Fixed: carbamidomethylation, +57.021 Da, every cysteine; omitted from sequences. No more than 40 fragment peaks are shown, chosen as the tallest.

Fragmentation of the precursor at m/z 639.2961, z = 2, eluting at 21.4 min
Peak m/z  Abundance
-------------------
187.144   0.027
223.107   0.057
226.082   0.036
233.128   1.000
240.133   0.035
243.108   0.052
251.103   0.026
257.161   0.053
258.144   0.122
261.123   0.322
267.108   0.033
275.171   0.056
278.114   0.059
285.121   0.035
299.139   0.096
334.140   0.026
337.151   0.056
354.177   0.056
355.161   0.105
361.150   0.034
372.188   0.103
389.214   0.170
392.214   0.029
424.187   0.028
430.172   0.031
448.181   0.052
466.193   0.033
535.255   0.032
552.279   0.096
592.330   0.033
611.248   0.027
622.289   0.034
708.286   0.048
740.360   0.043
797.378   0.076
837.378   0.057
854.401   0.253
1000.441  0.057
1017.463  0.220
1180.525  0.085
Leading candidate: PYYGGTSYNQK
ID confidence: firm, 99%
Bonds covered: 8 of 10 | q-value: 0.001 | Precursor neutral mass: 1276.578 Da | Specificity: one end was not made by the enzyme
Assignments: 275.171 y2 | 389.214 y3 | 552.279 y4 | 740.360 y6 | 797.378 y7 | 854.401 y8 | 1017.463 y9 | 1180.525 y10 | 261.123 b2 | 424.187 b3 | 257.161 y2-H2O | 258.144 y2-NH3 | 372.188 y3-NH3 | 535.255 y4-NH3 | 622.289 y5-NH3 | 837.378 y8-NH3 | 1000.441 y9-NH3 | 233.128 a2 | 223.107 int SY-CO | 243.108 int NQ | 251.103 int SY | 278.114 int YN | 466.193 int TSYN

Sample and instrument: The sample was digested using trypsin. Fragmentation by HCD; spectra measured on Q Exactive.